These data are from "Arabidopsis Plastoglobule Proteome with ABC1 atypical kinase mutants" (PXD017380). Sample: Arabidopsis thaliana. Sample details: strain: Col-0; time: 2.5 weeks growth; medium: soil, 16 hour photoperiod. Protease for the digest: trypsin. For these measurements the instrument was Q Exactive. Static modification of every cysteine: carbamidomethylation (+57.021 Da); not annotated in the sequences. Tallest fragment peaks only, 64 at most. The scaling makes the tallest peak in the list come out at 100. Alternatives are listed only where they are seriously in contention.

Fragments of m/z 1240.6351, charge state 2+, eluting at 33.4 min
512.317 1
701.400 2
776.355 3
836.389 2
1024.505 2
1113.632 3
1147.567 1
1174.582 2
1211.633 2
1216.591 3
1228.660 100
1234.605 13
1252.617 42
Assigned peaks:
1228.660: y10
1024.505: b11
1252.617: b13 +LD
1211.633: y10-NH3
1234.605: b13-H2O
Peptide: SSLGLSPPGNNLDELLHGNFDRK
Match probability: 60%
Alternatives: none in contention